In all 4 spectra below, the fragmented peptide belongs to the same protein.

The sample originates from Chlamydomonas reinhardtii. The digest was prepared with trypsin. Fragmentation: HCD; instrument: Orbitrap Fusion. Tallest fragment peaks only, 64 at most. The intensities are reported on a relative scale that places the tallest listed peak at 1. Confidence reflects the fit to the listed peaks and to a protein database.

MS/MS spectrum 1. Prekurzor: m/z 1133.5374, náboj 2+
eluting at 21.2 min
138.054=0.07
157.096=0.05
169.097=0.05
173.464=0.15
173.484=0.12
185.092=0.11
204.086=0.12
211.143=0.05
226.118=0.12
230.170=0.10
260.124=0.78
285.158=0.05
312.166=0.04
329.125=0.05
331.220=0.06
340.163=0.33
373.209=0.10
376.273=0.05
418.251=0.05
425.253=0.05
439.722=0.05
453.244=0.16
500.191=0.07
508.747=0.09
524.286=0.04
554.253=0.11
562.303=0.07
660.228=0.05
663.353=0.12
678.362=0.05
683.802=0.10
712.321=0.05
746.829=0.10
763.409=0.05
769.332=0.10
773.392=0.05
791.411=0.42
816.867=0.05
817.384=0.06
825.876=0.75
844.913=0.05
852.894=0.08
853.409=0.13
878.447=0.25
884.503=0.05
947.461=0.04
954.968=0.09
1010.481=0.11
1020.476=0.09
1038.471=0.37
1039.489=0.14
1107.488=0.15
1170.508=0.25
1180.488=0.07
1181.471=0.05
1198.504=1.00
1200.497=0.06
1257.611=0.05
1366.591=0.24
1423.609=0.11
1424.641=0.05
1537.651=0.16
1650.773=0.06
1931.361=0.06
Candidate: (tmt)-TSGSTQSC(cam)C(cam)PAGNIAATLPSG
How sure: 99%
Interpreted peaks:
138.054=0.07 (unknown)
157.096=0.05 (internal PS-CO)
169.097=0.05 (internal PA)
173.464=0.15 (unknown)
173.484=0.12 (unknown)
185.092=0.11 (internal PS)
204.086=0.12 (unknown)
211.143=0.05 (internal LP)
226.118=0.12 (internal PAG)
230.170=0.10 (cleaved tag)
260.124=0.78 (y3)
285.158=0.05 (internal GNI)
312.166=0.04 (unknown)
329.125=0.05 (internal C(cam)PA)
331.220=0.06 (b1)
340.163=0.33 (internal PAGN)
373.209=0.10 (y4)
376.273=0.05 (unknown)
418.251=0.05 (b2)
425.253=0.05 (unknown)
439.722=0.05 (unknown)
453.244=0.16 (internal PAGNI)
500.191=0.07 (unknown)
508.747=0.09 (unknown)
524.286=0.04 (internal PAGNIA)
554.253=0.11 (unknown)
562.303=0.07 (b4)
660.228=0.05 (unknown)
663.353=0.12 (b5)
678.362=0.05 (unknown)
683.802=0.10 (unknown)
712.321=0.05 (unknown)
746.829=0.10 (unknown)
763.409=0.05 (unknown)
769.332=0.10 (unknown)
773.392=0.05 (b6-H2O)
791.411=0.42 (b6)
816.867=0.05 (unknown)
817.384=0.06 (unknown)
825.876=0.75 (unknown)
844.913=0.05 (unknown)
852.894=0.08 (unknown)
853.409=0.13 (unknown)
878.447=0.25 (b7)
884.503=0.05 (unknown)
947.461=0.04 (unknown)
954.968=0.09 (unknown)
1010.481=0.11 (a8)
1020.476=0.09 (b8-H2O)
1038.471=0.37 (b8)
1039.489=0.14 (unknown)
1107.488=0.15 (unknown)
1170.508=0.25 (a9)
1180.488=0.07 (b9-H2O)
1181.471=0.05 (b9-NH3)
1198.504=1.00 (b9)
1200.497=0.06 (unknown)
1257.611=0.05 (unknown)
1366.591=0.24 (b11)
1423.609=0.11 (b12)
1424.641=0.05 (unknown)
1537.651=0.16 (b13)
1650.773=0.06 (unknown)
1931.361=0.06 (unknown)

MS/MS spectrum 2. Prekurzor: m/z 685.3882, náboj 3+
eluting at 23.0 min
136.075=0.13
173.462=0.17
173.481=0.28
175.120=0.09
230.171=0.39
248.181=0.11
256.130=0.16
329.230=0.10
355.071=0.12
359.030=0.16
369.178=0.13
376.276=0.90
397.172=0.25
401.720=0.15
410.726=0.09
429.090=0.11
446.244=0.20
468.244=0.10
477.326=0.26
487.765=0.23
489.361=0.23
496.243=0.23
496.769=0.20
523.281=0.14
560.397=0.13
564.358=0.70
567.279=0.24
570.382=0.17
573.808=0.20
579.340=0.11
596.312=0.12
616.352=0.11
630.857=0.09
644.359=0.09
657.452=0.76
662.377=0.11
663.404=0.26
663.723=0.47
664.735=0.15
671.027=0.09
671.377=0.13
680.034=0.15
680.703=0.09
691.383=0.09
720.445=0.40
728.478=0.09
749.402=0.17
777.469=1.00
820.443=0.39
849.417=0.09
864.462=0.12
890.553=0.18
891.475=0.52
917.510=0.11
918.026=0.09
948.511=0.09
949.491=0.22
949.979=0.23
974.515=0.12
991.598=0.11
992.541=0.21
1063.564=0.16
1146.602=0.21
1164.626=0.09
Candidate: (tmt)-PYATSAATATLGGVSTK(tmt)
How sure: 99%
Interpreted peaks:
136.075=0.13 (Imm-Y)
173.462=0.17 (unknown)
173.481=0.28 (unknown)
175.120=0.09 (unknown)
230.171=0.39 (cleaved tag)
248.181=0.11 (unknown)
256.130=0.16 (unknown)
329.230=0.10 (unknown)
355.071=0.12 (unknown)
359.030=0.16 (unknown)
369.178=0.13 (unknown)
376.276=0.90 (y1)
397.172=0.25 (unknown)
401.720=0.15 (unknown)
410.726=0.09 (unknown)
429.090=0.11 (unknown)
446.244=0.20 (unknown)
468.244=0.10 (unknown)
477.326=0.26 (y2)
487.765=0.23 (unknown)
489.361=0.23 (unknown)
496.243=0.23 (unknown)
496.769=0.20 (unknown)
523.281=0.14 (unknown)
560.397=0.13 (unknown)
564.358=0.70 (y3)
567.279=0.24 (unknown)
570.382=0.17 (unknown)
573.808=0.20 (unknown)
579.340=0.11 (unknown)
596.312=0.12 (unknown)
616.352=0.11 (unknown)
630.857=0.09 (unknown)
644.359=0.09 (b4-H2O)
657.452=0.76 (unknown)
662.377=0.11 (b4)
663.404=0.26 (unknown)
663.723=0.47 (unknown)
664.735=0.15 (unknown)
671.027=0.09 (unknown)
671.377=0.13 (unknown)
680.034=0.15 (unknown)
680.703=0.09 (unknown)
691.383=0.09 (unknown)
720.445=0.40 (y5)
728.478=0.09 (unknown)
749.402=0.17 (b5)
777.469=1.00 (y6)
820.443=0.39 (b6)
849.417=0.09 (unknown)
864.462=0.12 (y16(2+))
890.553=0.18 (y7)
891.475=0.52 (b7)
917.510=0.11 (unknown)
918.026=0.09 (unknown)
948.511=0.09 (unknown)
949.491=0.22 (unknown)
949.979=0.23 (unknown)
974.515=0.12 (b8-H2O)
991.598=0.11 (y8)
992.541=0.21 (b8)
1063.564=0.16 (b9)
1146.602=0.21 (b10-H2O)
1164.626=0.09 (b10)

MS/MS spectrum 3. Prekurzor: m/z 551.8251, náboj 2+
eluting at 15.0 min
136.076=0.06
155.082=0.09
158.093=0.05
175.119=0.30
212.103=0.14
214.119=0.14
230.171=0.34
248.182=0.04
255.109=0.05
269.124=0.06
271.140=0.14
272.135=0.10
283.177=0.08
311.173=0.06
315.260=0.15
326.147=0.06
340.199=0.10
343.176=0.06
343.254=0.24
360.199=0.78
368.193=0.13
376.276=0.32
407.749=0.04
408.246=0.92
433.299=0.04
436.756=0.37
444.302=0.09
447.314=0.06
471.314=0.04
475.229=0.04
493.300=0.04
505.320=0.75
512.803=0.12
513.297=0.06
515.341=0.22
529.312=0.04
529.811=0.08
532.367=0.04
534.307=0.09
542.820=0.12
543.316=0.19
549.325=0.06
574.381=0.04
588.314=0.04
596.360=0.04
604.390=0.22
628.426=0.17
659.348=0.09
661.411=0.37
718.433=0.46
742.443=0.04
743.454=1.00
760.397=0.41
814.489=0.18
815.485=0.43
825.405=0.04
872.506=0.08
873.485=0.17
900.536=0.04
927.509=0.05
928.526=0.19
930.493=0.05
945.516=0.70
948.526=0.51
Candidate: (tmt)-ITALN(deam)ANR
How sure: 99%
Interpreted peaks:
136.076=0.06 (unknown)
155.082=0.09 (unknown)
158.093=0.05 (y1-NH3)
175.119=0.30 (y1)
212.103=0.14 (unknown)
214.119=0.14 (unknown)
230.171=0.34 (cleaved tag)
248.182=0.04 (unknown)
255.109=0.05 (unknown)
269.124=0.06 (unknown)
271.140=0.14 (unknown)
272.135=0.10 (y2-NH3)
283.177=0.08 (unknown)
311.173=0.06 (unknown)
315.260=0.15 (a1)
326.147=0.06 (unknown)
340.199=0.10 (unknown)
343.176=0.06 (y3-NH3)
343.254=0.24 (b1)
360.199=0.78 (y3)
368.193=0.13 (unknown)
376.276=0.32 (unknown)
407.749=0.04 (unknown)
408.246=0.92 (unknown)
433.299=0.04 (unknown)
436.756=0.37 (unknown)
444.302=0.09 (b2)
447.314=0.06 (unknown)
471.314=0.04 (unknown)
475.229=0.04 (y4)
493.300=0.04 (unknown)
505.320=0.75 (unknown)
512.803=0.12 (unknown)
513.297=0.06 (unknown)
515.341=0.22 (b3)
529.312=0.04 (unknown)
529.811=0.08 (unknown)
532.367=0.04 (unknown)
534.307=0.09 (unknown)
542.820=0.12 (p-H2O(2+))
543.316=0.19 (p-NH3(2+))
549.325=0.06 (unknown)
574.381=0.04 (unknown)
588.314=0.04 (y5)
596.360=0.04 (unknown)
604.390=0.22 (unknown)
628.426=0.17 (b4)
659.348=0.09 (y6)
661.411=0.37 (unknown)
718.433=0.46 (unknown)
742.443=0.04 (unknown)
743.454=1.00 (b5)
760.397=0.41 (y7)
814.489=0.18 (b6)
815.485=0.43 (unknown)
825.405=0.04 (unknown)
872.506=0.08 (unknown)
873.485=0.17 (unknown)
900.536=0.04 (a7)
927.509=0.05 (unknown)
928.526=0.19 (b7)
930.493=0.05 (unknown)
945.516=0.70 (unknown)
948.526=0.51 (unknown)

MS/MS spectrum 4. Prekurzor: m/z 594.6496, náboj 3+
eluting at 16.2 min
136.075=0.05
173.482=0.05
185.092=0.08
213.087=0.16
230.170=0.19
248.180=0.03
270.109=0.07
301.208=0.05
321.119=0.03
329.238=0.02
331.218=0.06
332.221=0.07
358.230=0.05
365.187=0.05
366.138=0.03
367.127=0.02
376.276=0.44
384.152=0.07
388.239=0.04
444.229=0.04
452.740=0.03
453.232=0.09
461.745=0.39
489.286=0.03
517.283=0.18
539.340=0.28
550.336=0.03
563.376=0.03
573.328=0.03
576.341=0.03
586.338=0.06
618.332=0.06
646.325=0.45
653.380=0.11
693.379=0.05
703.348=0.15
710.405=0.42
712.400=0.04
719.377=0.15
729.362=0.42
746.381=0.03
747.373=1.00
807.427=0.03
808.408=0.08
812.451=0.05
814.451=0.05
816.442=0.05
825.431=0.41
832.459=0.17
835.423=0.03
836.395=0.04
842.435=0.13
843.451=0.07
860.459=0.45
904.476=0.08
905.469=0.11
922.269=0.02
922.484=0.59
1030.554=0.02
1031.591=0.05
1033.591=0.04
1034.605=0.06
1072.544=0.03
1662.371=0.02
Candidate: (tmt)-ASEETLPN(deam)GNYK(tmt)
How sure: 99%
Interpreted peaks:
136.075=0.05 (Imm-Y)
173.482=0.05 (unknown)
185.092=0.08 (internal PN(deam)-CO)
213.087=0.16 (internal PN(deam))
230.170=0.19 (cleaved tag)
248.180=0.03 (unknown)
270.109=0.07 (internal PN(deam)G)
301.208=0.05 (b1)
321.119=0.03 (unknown)
329.238=0.02 (unknown)
331.218=0.06 (unknown)
332.221=0.07 (unknown)
358.230=0.05 (unknown)
365.187=0.05 (unknown)
366.138=0.03 (unknown)
367.127=0.02 (unknown)
376.276=0.44 (y1)
384.152=0.07 (internal PN(deam)GN)
388.239=0.04 (b2)
444.229=0.04 (unknown)
452.740=0.03 (unknown)
453.232=0.09 (y6-NH3(2+))
461.745=0.39 (y6(2+))
489.286=0.03 (a3)
517.283=0.18 (b3)
539.340=0.28 (y2)
550.336=0.03 (unknown)
563.376=0.03 (unknown)
573.328=0.03 (unknown)
576.341=0.03 (unknown)
586.338=0.06 (unknown)
618.332=0.06 (a4)
646.325=0.45 (b4)
653.380=0.11 (y3)
693.379=0.05 (y4-NH3)
703.348=0.15 (unknown)
710.405=0.42 (y4)
712.400=0.04 (unknown)
719.377=0.15 (a5)
729.362=0.42 (b5-H2O)
746.381=0.03 (unknown)
747.373=1.00 (b5)
807.427=0.03 (unknown)
808.408=0.08 (y5-NH3)
812.451=0.05 (unknown)
814.451=0.05 (unknown)
816.442=0.05 (unknown)
825.431=0.41 (y5)
832.459=0.17 (a6)
835.423=0.03 (unknown)
836.395=0.04 (unknown)
842.435=0.13 (unknown)
843.451=0.07 (unknown)
860.459=0.45 (b6)
904.476=0.08 (unknown)
905.469=0.11 (unknown)
922.269=0.02 (unknown)
922.484=0.59 (y6)
1030.554=0.02 (unknown)
1031.591=0.05 (unknown)
1033.591=0.04 (unknown)
1034.605=0.06 (unknown)
1072.544=0.03 (b8)
1662.371=0.02 (unknown)

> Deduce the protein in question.
Pherophorin domain-containing protein (CHLRE_07g330750v5, A0A2K3DJV6).

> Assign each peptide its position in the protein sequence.
ASEETLPNGNYK (70-81), ITALNANR (147-154), PYATSAATATLGGVSTK (685-701), TSGSTQSCCPAGNIAATLPSG (763-783).

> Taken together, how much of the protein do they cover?
Of 950 residues, they cover 58 (6%).